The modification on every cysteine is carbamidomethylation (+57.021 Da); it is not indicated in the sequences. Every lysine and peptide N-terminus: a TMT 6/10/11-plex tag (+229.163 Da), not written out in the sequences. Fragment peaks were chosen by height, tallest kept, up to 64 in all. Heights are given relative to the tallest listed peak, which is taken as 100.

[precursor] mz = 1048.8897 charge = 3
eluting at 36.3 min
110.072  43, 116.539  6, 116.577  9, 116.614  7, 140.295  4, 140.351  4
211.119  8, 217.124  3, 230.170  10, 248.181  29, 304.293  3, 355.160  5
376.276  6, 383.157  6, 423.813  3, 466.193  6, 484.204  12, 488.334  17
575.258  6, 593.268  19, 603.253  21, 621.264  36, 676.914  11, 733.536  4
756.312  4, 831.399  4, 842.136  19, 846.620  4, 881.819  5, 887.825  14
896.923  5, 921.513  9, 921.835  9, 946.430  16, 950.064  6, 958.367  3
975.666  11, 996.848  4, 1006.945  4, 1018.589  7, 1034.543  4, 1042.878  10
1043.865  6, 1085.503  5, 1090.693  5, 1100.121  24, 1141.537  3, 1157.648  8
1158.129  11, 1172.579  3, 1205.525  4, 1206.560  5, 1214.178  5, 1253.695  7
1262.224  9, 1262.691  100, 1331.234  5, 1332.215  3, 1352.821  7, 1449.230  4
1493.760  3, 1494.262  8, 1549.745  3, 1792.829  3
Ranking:
- EN[-17.0265]GVTHPIDYHTTDYVDEIKK - very weak, 25%
- anything else - moderate, 75%
Neutral mass: 3143.647 Da
Interpreted peaks: 376.28: y1, 733.54: y2, 846.62: y3, 423.81: y3^2, 975.67: y4, 488.33: y4^2, 1090.69: y5, 1352.82: y7, 676.91: y7^2, 1792.83: b14, 896.92: b14^2, 1085.50: b17^2, 1206.56: b19^2, 1034.54: y13-NH3^2, 1042.88: p-H2O^3, 355.16: N[-17.0265]GVT internal, 110.07: H immonium, 230.17: tag ion

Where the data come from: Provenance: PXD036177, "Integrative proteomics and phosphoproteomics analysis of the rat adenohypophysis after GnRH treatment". Sample species: Rattus norvegicus. Cleavage enzyme: trypsin. Spectra from Q Exactive HF, fragmentation method HCD.